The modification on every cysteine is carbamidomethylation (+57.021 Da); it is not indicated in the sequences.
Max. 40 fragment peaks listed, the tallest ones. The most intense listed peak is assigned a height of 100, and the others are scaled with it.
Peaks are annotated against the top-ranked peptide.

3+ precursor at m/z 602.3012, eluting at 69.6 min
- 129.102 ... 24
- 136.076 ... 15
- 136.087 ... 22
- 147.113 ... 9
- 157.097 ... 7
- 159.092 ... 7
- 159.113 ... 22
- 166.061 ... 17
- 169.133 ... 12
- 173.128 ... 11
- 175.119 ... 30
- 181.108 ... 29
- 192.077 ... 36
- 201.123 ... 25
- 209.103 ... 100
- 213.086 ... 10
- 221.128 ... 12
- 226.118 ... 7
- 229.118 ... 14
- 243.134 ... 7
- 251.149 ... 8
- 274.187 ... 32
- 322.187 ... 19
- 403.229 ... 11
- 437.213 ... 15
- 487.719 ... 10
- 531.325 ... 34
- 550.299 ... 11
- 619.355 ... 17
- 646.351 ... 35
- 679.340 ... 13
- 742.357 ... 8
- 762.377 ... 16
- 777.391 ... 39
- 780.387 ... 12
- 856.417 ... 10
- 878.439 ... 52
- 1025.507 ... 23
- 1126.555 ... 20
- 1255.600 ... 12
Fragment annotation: 175.119 is y1; 274.187 is y2; 403.229 is y3; 531.325 is y4; 646.351 is y5; 777.391 is y6; 878.439 is y7; 1025.507 is y8; 1126.555 is y9; 1255.600 is y10; 742.357 is y12^2+; 209.103 is b2; 322.187 is b3; 437.213 is b4; 550.299 is b5; 679.340 is b6; 780.387 is b7; 762.377 is b7-H2O; 181.108 is a2; 201.123 is int(LD-CO); 229.118 is int(LD); 243.134 is int(IE); 251.149 is int(HL)
Sequence: AHLDIETFTMDKEVR, 0.99
Modifications: none | Elemental formula: C78H125N21O26S | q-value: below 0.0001 | Order taken from the database: A1-H2

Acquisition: Taxonomy: Dicentrarchus labrax. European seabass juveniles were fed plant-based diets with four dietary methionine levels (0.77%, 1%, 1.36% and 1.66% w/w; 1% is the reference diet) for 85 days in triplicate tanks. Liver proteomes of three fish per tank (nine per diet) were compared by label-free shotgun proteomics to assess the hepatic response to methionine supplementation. Sample details: material: liver; time: 85 days of feeding. Proteolysis was carried out with trypsin. Data were collected on Q Exactive.